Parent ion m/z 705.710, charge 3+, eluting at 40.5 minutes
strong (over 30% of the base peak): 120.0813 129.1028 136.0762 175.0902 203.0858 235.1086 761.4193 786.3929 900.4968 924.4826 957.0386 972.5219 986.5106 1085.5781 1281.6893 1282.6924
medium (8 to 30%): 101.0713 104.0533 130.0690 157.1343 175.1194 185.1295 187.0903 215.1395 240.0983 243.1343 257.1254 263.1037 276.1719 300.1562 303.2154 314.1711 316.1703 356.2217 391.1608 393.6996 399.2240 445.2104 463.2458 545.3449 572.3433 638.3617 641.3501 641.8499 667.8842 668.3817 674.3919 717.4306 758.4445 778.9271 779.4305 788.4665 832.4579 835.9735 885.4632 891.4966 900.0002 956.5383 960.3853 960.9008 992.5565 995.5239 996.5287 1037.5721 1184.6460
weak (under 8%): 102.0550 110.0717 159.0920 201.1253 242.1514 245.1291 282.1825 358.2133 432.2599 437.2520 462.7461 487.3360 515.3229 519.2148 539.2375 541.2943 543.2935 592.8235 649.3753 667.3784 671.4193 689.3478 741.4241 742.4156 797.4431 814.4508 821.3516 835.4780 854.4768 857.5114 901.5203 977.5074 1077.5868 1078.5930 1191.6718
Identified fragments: 786.3929 y6, 120.0813 Imm-F, 136.0762 Imm-Y, 235.1086 a2, 1085.5781 y9, 986.5106 y8, 101.0713 Imm-Q, 1184.6460 y10, 300.1562 int LDA, 175.1194 y1, 885.4632 y7, 393.6996 y6++, 263.1037 b2, 399.2240 int DALV, 391.1608 b3, 649.3753 y11++, 110.0717 Imm-H, 592.8235 y10++, 437.2520 y3, 543.2935 y9++
Assignment: DFQQLDALVVTVPHDVYR 0.90
Formula: C96H147N25O29
Calculated mass: 2114.0797 Da
Intensity explained: 33%
Cleavages seen: 10 of 17
Protein: UDP-glucose/GDP-mannose dehydrogenase family protein (DVU_3176, Q725J7)
Precursor neutral mass: 2114.108 Da
Order taken from the database: D1-F2, Q4-A7, P13-D15, V16-Y17
Another precursor seems to contribute: MALELFKPFIYSELEKR [z=3] - 203.0858 b2, 303.2154 y2, 316.1703 b3, 432.2599 y3, 445.2104 b4, 545.3449 y4, 761.4193 y6, 924.4826 y7, 1037.5721 y8, 1077.5868 b9, 1281.6893 y10

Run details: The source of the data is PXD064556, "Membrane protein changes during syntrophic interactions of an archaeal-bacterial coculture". The study covers Nitratidesulfovibrio vulgaris str. Hildenborough and Methanococcus maripaludis S2. Sample details: material: whole cells; medium: CCMA medium, anaerobic, 37 °C; time: stationary phase. Peptides were generated by digestion with trypsin. Mass spectrometer Orbitrap Exploris 480, fragmentation HCD.